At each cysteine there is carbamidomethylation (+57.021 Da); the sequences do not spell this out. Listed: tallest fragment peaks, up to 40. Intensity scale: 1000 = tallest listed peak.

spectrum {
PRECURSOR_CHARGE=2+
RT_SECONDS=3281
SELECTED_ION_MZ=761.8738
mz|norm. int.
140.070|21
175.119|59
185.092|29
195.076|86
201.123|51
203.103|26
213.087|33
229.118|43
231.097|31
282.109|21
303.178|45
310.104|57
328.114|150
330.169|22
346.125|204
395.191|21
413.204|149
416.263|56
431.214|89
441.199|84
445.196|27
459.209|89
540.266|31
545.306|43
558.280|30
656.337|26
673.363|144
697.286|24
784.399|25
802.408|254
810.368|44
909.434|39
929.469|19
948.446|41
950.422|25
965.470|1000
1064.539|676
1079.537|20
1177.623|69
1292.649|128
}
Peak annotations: 175.12 (y1 +R); 303.18 (y2 +Q); 416.26 (y3 +L); 545.31 (y4 +E); 673.36 (y5 +Q); 802.41 (y6 +E); 965.47 (y7 +Y); 1064.54 (y8 +V); 1177.62 (y9 +I); 1292.65 (y10 +D); 231.10 (b2 +ET); 346.13 (b3 +D); 459.21 (b4 +I); 558.28 (b5 +V); 656.34 (y5-NH3); 784.40 (y6-H2O); 948.45 (y7-NH3); 213.09 (b2-H2O); 328.11 (b3-H2O); 441.20 (b4-H2O); 540.27 (b5-H2O); 203.10 (a2); 431.21 (a4); 201.12 (internal DI-CO); 229.12 (internal DI); 330.17 (internal TDI)
Best candidate: ETDIVYEQELQR (secure)
Matched intensity: 86%
Bond coverage: 10 of 11
Neutral mass: 1521.733 Da
Stretches of unproven order: E1-T2

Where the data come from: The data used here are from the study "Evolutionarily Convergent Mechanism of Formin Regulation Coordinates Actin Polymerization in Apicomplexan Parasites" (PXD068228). Taxon: Toxoplasma gondii ME49. Sample conditions: strain: ME49; extract: in-gel tryptic digest. The digest was prepared with trypsin. MS instrument: Orbitrap Eclipse.